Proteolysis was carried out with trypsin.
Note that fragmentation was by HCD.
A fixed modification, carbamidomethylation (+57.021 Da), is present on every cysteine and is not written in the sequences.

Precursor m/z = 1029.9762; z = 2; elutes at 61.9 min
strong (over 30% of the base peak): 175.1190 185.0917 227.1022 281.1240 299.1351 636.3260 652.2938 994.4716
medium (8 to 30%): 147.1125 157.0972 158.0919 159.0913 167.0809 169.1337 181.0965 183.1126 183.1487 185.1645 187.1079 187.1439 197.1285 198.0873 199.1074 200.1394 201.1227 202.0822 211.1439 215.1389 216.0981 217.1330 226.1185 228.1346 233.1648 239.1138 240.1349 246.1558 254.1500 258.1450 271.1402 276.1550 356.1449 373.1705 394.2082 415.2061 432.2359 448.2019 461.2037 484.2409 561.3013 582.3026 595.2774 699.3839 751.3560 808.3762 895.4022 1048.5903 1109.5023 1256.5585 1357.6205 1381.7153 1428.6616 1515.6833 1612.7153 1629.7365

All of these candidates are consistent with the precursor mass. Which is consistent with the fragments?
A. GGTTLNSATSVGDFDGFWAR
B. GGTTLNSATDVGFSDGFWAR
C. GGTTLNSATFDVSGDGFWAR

(C)
b and y ion matches: 11 for A, 11 for B and 15 for C.

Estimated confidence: very high, 99%
Peaks accounted for: 636.3260 (y5); 175.1190 (y1); 994.4716 (y9); 299.1351 (b4-H2O); 895.4022 (y8); 1357.6205 (y12); 159.0913 (Imm-W); 198.0873 (b3-H2O); 228.1346 (internal LN); 200.1394 (internal LN-CO); 751.3560 (y6); 1428.6616 (y13); 215.1389 (internal TL); 187.1079 (internal VS); 1256.5585 (y11); 1109.5023 (y10); 197.1285 (internal TL-H2O); 1515.6833 (y14); 1629.7365 (y15); 216.0981 (b3); 187.1439 (internal TL-CO); 202.0822 (internal NS); 808.3762 (y7); 432.2359 (y3); 246.1558 (y2); 415.2061 (y3-NH3); 158.0919 (y1-NH3); 1612.7153 (y15-NH3)